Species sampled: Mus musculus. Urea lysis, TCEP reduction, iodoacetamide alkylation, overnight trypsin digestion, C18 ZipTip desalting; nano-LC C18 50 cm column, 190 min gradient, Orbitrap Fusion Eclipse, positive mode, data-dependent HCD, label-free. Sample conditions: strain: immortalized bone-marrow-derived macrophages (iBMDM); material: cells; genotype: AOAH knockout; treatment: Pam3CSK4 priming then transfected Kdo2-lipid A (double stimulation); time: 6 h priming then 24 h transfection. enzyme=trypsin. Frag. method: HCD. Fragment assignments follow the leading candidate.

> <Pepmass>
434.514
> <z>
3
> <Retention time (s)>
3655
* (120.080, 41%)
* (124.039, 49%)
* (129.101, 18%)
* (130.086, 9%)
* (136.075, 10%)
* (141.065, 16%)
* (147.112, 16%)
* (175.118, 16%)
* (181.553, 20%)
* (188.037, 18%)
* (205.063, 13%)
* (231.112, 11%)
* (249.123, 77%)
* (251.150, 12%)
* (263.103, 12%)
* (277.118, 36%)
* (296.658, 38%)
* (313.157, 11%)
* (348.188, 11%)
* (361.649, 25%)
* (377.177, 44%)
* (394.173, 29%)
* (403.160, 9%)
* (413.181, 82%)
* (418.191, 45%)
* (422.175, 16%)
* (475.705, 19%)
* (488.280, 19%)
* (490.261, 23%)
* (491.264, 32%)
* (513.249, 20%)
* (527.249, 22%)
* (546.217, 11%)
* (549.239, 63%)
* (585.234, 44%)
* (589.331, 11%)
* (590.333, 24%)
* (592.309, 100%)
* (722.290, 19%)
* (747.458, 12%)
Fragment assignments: y(1) = 147.11; y(3) = 422.18; y(4) = 585.23; y(5) = 722.29; y(5)(2+) = 361.65; y(6)(2+) = 418.19; y(7)(2+) = 475.71; y(8)(2+) = 549.24; b(2) = 205.06; y(1)-H2O = 129.10; y(1)-NH3 = 130.09; b(2)-CH4SO = 141.07; b(4)-CH4SO = 403.16; prec-CH4SO(3+) = 413.18; internal FDLH = 513.25; imm(F) = 120.08; imm(Y) = 136.08
Best match: GM[+15.9949]FDLHYC[+57.0215]DK
How sure: 0.99
Mods: oxidation on M2 and carbamidomethylation on C8; Bonds covered: 7 of 9; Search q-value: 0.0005; Source protein: Alpha-1-antiproteinase (SERPINA1, P34955); Position in protein: 247-256; Precursor neutral mass: 1300.520 Da